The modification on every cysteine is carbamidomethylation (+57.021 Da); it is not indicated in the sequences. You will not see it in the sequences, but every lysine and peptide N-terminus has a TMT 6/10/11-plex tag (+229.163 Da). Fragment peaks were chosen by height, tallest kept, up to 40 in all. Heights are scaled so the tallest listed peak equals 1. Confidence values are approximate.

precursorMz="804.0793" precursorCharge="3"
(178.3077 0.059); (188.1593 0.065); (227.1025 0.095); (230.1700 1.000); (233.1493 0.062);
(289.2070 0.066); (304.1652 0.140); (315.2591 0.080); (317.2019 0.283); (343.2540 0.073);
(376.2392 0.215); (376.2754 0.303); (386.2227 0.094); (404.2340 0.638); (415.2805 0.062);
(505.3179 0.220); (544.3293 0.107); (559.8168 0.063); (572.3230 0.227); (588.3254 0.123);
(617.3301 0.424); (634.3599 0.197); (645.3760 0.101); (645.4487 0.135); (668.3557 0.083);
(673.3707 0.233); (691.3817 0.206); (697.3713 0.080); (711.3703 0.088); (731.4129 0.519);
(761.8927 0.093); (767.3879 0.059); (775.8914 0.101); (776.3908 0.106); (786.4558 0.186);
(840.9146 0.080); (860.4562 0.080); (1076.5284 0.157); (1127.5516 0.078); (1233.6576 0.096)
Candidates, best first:
- LKECEDTSEEPEEK - 0.99
Calculated monoisotopic mass: 2409.2190 Da
Mass error: -1.2 ppm
Cleavages seen: 11 of 13
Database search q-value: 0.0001
Protein: Large neutral amino acids transporter small subunit 4 (Slc43a2, Q8CGA3)
Residues: 389-402
Protein's organism: Mus musculus
Observed mass: 2409.216 Da
Annotation:
| m/z | ion |
|---|---|
| 230.1700 | intact tag |
| 731.4129 | y4 |
| 617.3301 | b6^2+ |
| 376.2754 | y1 |
| 505.3179 | y2 |
| 634.3599 | y3 |
| 1076.5284 | y7 |
| 776.3908 | b9^2+ iso1 |
| 775.8914 | b9^2+ |
| 1233.6576 | b6 |
| 711.3703 | b8^2+ |
| 860.4562 | y5 |
| 315.2591 | a1 |
| 343.2540 | b1 |
| 559.8168 | b5^2+ |
| 415.2805 | b3^2+ |

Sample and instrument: This sample is of Mus musculus origin. Jejunal tissue lysed by bead-beating, trypsin digested, TMT 6-plex labelled, C18 nanoLC 120 min gradient, Orbitrap Fusion Lumos with MS2 and MS3 (SPS) acquisition. Sample details: material: jejunal tissue. Protease for the digest: trypsin. For these measurements the instrument was Orbitrap Fusion Lumos and fragmentation was done by HCD.